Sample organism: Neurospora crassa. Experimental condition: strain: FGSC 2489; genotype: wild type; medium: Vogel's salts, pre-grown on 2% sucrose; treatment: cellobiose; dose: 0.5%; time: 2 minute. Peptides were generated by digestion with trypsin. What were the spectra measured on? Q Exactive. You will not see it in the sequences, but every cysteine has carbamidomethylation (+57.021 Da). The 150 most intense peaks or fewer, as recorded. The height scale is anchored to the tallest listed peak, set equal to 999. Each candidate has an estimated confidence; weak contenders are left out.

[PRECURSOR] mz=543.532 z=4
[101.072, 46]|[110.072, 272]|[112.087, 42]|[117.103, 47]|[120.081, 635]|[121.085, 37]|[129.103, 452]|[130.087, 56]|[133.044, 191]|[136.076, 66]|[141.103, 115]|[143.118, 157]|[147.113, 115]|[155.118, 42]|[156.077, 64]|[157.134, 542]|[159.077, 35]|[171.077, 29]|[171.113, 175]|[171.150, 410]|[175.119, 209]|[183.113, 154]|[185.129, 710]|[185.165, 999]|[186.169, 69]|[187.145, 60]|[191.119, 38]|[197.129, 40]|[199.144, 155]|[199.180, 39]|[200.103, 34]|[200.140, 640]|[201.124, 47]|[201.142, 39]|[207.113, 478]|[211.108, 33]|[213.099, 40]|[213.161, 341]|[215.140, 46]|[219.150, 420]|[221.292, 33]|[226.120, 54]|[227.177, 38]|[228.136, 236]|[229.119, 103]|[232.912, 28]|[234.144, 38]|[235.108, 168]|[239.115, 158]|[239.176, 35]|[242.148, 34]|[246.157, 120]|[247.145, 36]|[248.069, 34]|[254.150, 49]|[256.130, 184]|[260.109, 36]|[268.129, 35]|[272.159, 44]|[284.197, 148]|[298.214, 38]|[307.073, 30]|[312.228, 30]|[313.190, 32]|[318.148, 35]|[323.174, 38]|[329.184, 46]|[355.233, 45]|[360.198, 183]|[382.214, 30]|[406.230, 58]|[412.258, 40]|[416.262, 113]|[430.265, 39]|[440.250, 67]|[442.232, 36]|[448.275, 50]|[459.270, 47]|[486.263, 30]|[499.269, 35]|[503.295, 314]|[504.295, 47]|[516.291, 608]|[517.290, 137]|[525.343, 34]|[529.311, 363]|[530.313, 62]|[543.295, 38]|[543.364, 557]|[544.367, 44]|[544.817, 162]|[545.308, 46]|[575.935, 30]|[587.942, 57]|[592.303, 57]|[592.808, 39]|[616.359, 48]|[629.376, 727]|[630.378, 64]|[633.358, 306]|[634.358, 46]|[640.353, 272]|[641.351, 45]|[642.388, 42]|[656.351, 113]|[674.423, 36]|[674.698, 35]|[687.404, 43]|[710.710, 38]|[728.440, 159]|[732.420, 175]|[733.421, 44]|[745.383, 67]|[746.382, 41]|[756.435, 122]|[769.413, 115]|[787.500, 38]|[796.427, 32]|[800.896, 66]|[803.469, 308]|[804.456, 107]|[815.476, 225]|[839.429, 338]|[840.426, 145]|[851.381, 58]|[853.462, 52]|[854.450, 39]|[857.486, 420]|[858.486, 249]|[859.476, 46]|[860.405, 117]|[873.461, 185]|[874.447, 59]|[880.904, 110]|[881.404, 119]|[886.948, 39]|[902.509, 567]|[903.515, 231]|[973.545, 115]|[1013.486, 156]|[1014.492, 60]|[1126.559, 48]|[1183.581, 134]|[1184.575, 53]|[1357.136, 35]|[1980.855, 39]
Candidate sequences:
1) LVVVCSSDKGLCGGVHSGLAR (confident)
PTMs: only the fixed ones | Calculated mass: 2170.0987 Da | Share of listed intensity explained: 22% | Bonds covered: 17 of 20 | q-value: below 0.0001 | Protein match: ATP synthase subunit gamma (NCU09119, Q7S2M9) | Protein positions: 96-116 | Order not fixed by the main ion series: L1-V2, G18-L19
Assigned peaks: 175.119: y1+, 246.157: y2+, 416.262: y4+, 503.295: y5+, 640.353: y6+, 247.145: y7+++, 796.427: y8+, 853.462: y9+, 1013.486: y10+, 1126.559: y11+, 1183.581: y12+, 592.303: y12++, 656.351: y13++, 800.896: y16++, 880.904: y17++, 213.161: b2+, 312.228: b3+, 745.383: b7+, 860.405: b8+, 486.263: y5-NH3+, 185.165: a2+, 242.148: int GLA, 298.214: int VVV, 329.184: int SGLA, 110.072: H immonium, 112.087: R-NH3 immonium, 133.044: C(cam) immonium, 186.169: a2+ iso1, 504.295: y5+ iso1, 592.808: y12++ iso1, 641.351: y6+ iso1, 746.382: b7+ iso1, 881.404: y17++ iso1, 1014.492: y10+ iso1, 1184.575: y12+ iso1